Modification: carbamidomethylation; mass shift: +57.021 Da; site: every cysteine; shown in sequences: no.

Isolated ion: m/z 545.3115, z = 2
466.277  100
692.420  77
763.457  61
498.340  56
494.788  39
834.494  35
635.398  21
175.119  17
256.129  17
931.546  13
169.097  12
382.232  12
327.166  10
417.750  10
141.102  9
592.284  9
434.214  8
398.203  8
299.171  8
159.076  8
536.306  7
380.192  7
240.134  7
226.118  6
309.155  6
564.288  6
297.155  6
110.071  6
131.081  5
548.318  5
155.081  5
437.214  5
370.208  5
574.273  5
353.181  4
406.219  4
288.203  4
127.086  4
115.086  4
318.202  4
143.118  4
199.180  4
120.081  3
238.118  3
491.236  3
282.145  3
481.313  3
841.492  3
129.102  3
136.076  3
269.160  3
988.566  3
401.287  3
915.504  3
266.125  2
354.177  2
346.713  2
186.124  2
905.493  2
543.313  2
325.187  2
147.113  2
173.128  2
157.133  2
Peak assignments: imm H = 110.07, internal GP-CO = 127.09, a2 = 131.08, internal PA-CO = 141.10, internal GP = 155.08, b2 = 159.08, internal PA = 169.10, y1 = 175.12, internal GPA = 226.12, b3-H2O = 238.12, internal PAA = 240.13, b3 = 256.13, internal AGH = 266.13, y2 = 288.20, internal GPAA = 297.16, a4 = 299.17, b4-H2O = 309.16, y5++ = 318.20, b4 = 327.17, y6++ = 346.71, a5 = 370.21, b5-H2O = 380.19, y7++ = 382.23, b5 = 398.20, y3 = 401.29, y8++ = 417.75, internal PAAGH = 434.21, b6-H2O = 437.21, y9++ = 466.28, y4-NH3 = 481.31, y10++ = 494.79, y4 = 498.34, p-H2O++ = 536.31, a7 = 564.29, b7-H2O = 574.27, b7 = 592.28, y5 = 635.40, y6 = 692.42, y7 = 763.46, y8 = 834.49, b10 = 915.50, y9 = 931.55, y10 = 988.57
What it could be:
1) TGPAAGHPLLR (confident)
Elemental formula: C48H80N16O13 | Monoisotopic mass: 1088.6091 Da | Share of listed intensity explained: 91% | Cleavages seen: 10 of 10 | Observed mass: 1088.608 Da

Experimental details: Proteolysis: trypsin. Spectra from Orbitrap Exploris 480, fragmentation method HCD.